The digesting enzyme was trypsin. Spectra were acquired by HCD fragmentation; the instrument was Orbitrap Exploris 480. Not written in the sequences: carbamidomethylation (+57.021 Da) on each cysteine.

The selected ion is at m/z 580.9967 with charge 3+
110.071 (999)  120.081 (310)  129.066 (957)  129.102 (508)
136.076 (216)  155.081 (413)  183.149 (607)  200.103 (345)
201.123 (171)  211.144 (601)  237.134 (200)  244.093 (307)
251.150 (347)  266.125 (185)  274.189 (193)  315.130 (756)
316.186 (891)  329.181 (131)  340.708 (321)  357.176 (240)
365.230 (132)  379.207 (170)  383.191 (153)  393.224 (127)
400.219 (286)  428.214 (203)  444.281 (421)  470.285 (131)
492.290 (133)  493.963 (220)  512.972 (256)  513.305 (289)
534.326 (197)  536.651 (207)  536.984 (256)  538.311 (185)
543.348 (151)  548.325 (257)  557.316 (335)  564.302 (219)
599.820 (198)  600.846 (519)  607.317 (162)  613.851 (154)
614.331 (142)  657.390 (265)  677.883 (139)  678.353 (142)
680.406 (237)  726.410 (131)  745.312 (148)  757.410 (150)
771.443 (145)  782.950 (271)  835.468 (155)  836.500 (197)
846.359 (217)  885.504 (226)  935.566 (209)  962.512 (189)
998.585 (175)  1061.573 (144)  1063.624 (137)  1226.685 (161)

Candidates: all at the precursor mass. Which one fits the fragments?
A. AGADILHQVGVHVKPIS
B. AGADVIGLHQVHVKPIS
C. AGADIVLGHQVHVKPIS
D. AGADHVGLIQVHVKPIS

Answer: A, AGADILHQVGVHVKPIS.

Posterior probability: 0.99
Fragment assignments: 110.071 is immonium H | 129.066 is b2 | 183.149 is internal-PI-CO | 200.103 is b3 | 201.123 is y2-H2O | 211.144 is internal-PI | 237.134 is internal-VH | 244.093 is internal-GAD | 251.150 is internal-LH | 266.125 is internal-HQ | 315.130 is b4 | 316.186 is y3 | 340.708 is y6(2+) | 357.176 is internal-GADI | 365.230 is internal-HVK | 379.207 is internal-LHQ | 393.224 is internal-VGVH | 400.219 is a5 | 428.214 is b5 | 444.281 is y4 | 492.290 is internal-ILHQ | 538.311 is y15(3+) | 543.348 is y5 | 557.316 is y16(3+) | 599.820 is b12(2+) | 600.846 is y11(2+) | 657.390 is y12(2+) | 678.353 is b7 | 680.406 is y6 | 771.443 is y14(2+) | 835.468 is y16(2+) | 836.500 is y8 | 935.566 is y9 | 962.512 is b10 | 1061.573 is b11 | 1063.624 is y10